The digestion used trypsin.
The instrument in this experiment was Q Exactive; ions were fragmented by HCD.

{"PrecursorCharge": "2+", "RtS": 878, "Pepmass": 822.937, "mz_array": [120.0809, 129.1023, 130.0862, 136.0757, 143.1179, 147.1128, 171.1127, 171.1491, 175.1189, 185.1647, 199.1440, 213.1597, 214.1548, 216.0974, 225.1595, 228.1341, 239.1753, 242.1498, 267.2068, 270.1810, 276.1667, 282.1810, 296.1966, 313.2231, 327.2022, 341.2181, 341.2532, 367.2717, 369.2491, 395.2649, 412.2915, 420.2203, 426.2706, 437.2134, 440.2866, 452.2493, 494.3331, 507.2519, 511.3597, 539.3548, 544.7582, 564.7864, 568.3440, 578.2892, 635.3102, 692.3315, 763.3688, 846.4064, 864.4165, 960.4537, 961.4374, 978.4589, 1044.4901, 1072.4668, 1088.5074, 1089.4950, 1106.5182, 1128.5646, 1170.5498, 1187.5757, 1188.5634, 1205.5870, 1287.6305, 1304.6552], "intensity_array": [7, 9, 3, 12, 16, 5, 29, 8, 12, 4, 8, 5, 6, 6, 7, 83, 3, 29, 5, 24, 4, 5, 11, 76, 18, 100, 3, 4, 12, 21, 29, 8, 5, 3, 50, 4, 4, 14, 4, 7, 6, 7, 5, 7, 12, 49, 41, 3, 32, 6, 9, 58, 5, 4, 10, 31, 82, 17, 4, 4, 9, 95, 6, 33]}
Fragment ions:
mz,ion
175.1189,y1 +R
276.1667,y2 +T
420.2203,y4 +GS
507.2519,y5 +S
578.2892,y6 +A
635.3102,y7 +G
692.3315,y8 +G
763.3688,y9 +A
864.4165,y10 +T
978.4589,y11 +N
1106.5182,y12 +Q
1205.5870,y13 +V
1304.6552,y14 +V
171.1127,b2 +VA
228.1341,b3 +G
341.2181,b4 +L
440.2866,b5 +V
539.3548,b6 +V
846.4064,y10-H2O
960.4537,y11-H2O
961.4374,y11-NH3
1088.5074,y12-H2O
1089.4950,y12-NH3
544.7582,y12-H2O^2
1187.5757,y13-H2O
1188.5634,y13-NH3
1287.6305,y14-NH3
143.1179,a2
313.2231,a4
412.2915,a5
511.3597,a6
171.1491,VV-CO internal
185.1647,LV-CO internal
199.1440,VV internal
213.1597,LV internal
216.0974,NT internal
242.1498,AGL internal
270.1810,GLV internal
327.2022,VVQ internal
369.2491,GLVV internal
Assignment: VAGLVVQNTAGGASGSTR - 0.99
Mods: none
Formula: C67H117N23O25
Share of listed intensity explained: 87%
Backbone bonds with an ion: 15 of 17
Order not shown by the fragments: V1-A2, G15-S16